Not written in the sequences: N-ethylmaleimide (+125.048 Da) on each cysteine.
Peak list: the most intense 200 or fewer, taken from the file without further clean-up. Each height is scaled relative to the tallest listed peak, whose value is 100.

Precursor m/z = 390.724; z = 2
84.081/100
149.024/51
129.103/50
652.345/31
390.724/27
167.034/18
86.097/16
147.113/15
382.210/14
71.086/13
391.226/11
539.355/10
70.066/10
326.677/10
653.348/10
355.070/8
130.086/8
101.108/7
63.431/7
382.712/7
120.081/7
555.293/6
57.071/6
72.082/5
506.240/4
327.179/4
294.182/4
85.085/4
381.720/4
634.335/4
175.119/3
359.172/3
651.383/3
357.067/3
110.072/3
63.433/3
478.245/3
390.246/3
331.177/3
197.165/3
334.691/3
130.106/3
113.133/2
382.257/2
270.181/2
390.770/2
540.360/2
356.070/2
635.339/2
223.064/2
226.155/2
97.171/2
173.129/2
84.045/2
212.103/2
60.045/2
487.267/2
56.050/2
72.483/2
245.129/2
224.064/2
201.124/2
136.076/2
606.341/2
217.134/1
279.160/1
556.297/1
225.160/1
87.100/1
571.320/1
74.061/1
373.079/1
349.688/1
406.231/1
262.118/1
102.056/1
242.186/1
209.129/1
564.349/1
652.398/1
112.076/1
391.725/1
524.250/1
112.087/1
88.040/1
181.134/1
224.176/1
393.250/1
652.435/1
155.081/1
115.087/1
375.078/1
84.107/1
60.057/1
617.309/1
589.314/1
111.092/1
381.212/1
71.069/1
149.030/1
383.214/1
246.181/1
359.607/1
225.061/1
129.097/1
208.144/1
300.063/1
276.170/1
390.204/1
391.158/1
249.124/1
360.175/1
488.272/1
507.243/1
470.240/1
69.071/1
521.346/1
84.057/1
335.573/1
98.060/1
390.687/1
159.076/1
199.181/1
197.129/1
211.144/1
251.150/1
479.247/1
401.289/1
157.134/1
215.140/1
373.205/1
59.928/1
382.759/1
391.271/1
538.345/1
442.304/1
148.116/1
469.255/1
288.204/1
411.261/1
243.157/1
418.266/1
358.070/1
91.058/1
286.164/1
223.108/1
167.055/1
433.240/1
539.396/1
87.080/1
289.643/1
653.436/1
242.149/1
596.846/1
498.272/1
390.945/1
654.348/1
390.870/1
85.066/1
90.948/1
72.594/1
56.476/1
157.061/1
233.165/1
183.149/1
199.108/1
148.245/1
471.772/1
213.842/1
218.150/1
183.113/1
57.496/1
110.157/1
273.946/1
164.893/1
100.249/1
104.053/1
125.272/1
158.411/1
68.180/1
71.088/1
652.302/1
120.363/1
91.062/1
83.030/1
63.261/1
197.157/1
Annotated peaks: 84.081 -> imm. K-NH3, 129.103 -> y1-H2O+, 652.345 -> y6+, 390.724 -> parent++, 147.113 -> y1+, 382.210 -> parent-NH3++, 70.066 -> imm. P, 326.677 -> y6++, 653.348 -> y6+ iso1, 130.086 -> y1-NH3+, 101.108 -> a1+, 382.712 -> parent-NH3++ iso1, 120.081 -> imm. F, 555.293 -> y5+, 506.240 -> internal PGGFF, 327.179 -> y6++ iso1, 294.182 -> y2+, 85.085 -> imm. K-NH3 iso1, 381.720 -> parent-H2O++, 634.335 -> b6+, 359.172 -> internal PGGF, 130.106 -> y1-H2O+ iso1, 635.339 -> b6+ iso1, 226.155 -> b2+, 212.103 -> internal PGG, 487.267 -> b5+, 606.341 -> a6+, 556.297 -> y5+ iso1, 262.118 -> internal GGF, 209.129 -> b2-NH3+, 617.309 -> b6-NH3+, 71.069 -> imm. P iso1, 383.214 -> parent-NH3++ iso2, 208.144 -> b2-H2O+, 276.170 -> y2-H2O+, 360.175 -> internal PGGF iso1, 488.272 -> b5+ iso1, 507.243 -> internal PGGFF iso1, 470.240 -> b5-NH3+, 148.116 -> y1+ iso1, 469.255 -> b5-H2O+, 498.272 -> y4+, 654.348 -> y6+ iso2
What it could be:
  KPGGFFK, probability 90%
Elemental formula: C39H57N9O8
Monoisotopic mass: 779.4330 Da
Intensity explained: 55%
Backbone bonds with an ion: 5 of 6
Organism: Drosophila melanogaster

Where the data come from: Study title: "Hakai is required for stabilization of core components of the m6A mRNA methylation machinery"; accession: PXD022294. The sample comes from Drosophila melanogaster. Sample details: strain: S2R+; material: cells; genotype: control knockdown (lacZ dsRNA). Protein cleavage by trypsin. Acquired on Q Exactive Plus with HCD.